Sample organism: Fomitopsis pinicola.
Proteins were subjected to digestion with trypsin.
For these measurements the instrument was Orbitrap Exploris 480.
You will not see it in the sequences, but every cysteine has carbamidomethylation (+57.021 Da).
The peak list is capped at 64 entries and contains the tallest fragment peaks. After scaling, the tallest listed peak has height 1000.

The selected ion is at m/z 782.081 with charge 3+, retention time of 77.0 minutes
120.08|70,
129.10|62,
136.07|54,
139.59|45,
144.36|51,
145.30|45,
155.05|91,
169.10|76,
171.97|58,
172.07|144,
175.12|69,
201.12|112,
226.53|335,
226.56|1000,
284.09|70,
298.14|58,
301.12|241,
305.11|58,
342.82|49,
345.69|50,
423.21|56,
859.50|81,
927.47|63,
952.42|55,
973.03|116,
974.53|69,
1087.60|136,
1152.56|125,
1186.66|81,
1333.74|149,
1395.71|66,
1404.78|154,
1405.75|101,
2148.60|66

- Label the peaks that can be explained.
  175.12 is y1+ +R | 859.50 is y7+ | 974.53 is y8+ +D | 1087.60 is y9+ +L | 1186.66 is y10+ +V | 1333.74 is y11+ +F | 1404.78 is y12+ +A | 973.03 is y17++ | 172.07 is b2+ +GN | 301.12 is b3+ +E | 155.05 is b2-NH3+ | 284.09 is b3-NH3+ | 120.08 is immonium F

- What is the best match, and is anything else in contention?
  {"GNEVAQNNLAFVLDQDKSILR": "almost certain"}

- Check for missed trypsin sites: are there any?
  1, after K17.